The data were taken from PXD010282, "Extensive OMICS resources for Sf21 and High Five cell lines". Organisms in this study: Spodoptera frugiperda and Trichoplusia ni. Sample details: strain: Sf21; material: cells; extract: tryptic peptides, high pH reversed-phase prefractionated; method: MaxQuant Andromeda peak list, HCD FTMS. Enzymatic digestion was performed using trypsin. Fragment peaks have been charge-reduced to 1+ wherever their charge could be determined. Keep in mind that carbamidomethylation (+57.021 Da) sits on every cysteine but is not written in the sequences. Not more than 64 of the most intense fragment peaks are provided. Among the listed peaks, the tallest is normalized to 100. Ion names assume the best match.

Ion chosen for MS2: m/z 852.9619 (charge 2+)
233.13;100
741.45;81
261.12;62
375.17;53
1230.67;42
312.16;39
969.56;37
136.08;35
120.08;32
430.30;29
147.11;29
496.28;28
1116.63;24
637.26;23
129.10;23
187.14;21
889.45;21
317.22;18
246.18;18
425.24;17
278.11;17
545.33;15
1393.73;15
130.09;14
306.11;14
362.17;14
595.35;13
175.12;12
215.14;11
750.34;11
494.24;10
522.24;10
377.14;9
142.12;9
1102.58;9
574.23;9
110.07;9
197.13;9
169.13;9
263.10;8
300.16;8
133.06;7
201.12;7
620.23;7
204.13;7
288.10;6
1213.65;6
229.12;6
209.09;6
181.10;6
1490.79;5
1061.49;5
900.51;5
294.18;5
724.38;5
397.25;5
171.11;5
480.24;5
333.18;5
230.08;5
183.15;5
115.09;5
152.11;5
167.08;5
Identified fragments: 147.11 (y1 +K) | 246.18 (y2 +V) | 317.22 (y3 +A) | 430.30 (y4 +L) | 545.33 (y5 +D) | 741.45 (y7 +PV) | 969.56 (y9 +DL) | 1116.63 (y10 +F) | 1230.67 (y11 +N) | 1393.73 (y12 +Y) | 1490.79 (y13 +P) | 215.14 (b2 +LT) | 129.10 (y1-H2O) | 130.09 (y1-NH3) | 1213.65 (y11-NH3) | 197.13 (b2-H2O) | 294.18 (b3-H2O) | 187.14 (a2) | 171.11 (internal-AV) | 201.12 (internal-DL-CO) | 229.12 (internal-DL) | 233.13 (internal-PY-CO) | 261.12 (internal-PY) | 263.10 (internal-FD) | 278.11 (internal-YN) | 300.16 (internal-DLA) | 312.16 (internal-PVD) | 362.17 (internal-TPY) | 375.17 (internal-PYN) | 377.14 (internal-NFD) | 425.24 (internal-DLPV) | 496.28 (internal-PVDLA) | 522.24 (internal-PYNF) | 595.35 (internal-PVDLAV) | 637.26 (internal-PYNFD) | 750.34 (internal-PYNFDL) | 120.08 (F immonium) | 136.08 (Y immonium)
Hits:
* LTPYNFDLPVDLAVK, high
Modifications: none | Chemical formula: C81H125N17O23 | Mass error: -2.4 ppm | Explained intensity: 82% | Bonds covered: 11 of 14 | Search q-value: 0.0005 | From protein: RUN domain-containing protein 1 (LOC118267379, A0A2H1WPR8) | Taxon: Spodoptera frugiperda | Residues the ladder does not order: L1-T2, D7-L8, P9-V10